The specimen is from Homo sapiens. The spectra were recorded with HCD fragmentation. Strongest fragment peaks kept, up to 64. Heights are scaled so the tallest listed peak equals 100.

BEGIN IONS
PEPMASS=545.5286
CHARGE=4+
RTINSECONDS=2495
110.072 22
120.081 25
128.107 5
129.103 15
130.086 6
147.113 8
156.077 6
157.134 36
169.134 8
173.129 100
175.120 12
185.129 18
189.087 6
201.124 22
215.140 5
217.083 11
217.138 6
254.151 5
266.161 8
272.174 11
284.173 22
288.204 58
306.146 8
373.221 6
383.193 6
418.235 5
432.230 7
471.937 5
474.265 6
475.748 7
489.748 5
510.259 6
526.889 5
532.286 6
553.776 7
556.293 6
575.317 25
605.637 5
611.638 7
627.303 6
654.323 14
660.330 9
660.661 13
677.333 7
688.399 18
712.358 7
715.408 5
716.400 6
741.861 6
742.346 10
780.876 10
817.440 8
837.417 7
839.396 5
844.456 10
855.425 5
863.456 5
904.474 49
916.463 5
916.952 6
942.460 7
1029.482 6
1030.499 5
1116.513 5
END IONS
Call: TVFGTLHVAHSSSLDEVDHK (0.99)
Molecular formula: C95H147N27O32; Monoisotopic mass: 2178.0705 Da; Precursor error: +6.8 ppm; Matched intensity: 44%; Cleavages seen: 13 of 19; Protein's organism: Homo sapiens; Observed mass: 2178.085 Da; Residues the ladder does not order: T1-V2, G4-T5, V8-H10, E16-D18
Matched peaks:
* 110.072 = immonium H
* 120.081 = immonium F
* 129.103 = y1-H2O
* 130.086 = y1-NH3
* 147.113 = y1
* 173.129 = a2
* 201.124 = b2
* 266.161 = y2-H2O
* 284.173 = y2
* 306.146 = internal FGT
* 532.286 = b10²⁺
* 627.303 = y5
* 660.330 = y18³⁺
* 660.661 = y18³⁺ iso1
* 712.358 = y13²⁺
* 742.346 = y6
* 780.876 = y14²⁺
* 837.417 = y15²⁺
* 855.425 = y7
* 916.463 = y17²⁺
* 942.460 = y8
* 1029.482 = y9
* 1030.499 = y19-H2O²⁺
* 1116.513 = y10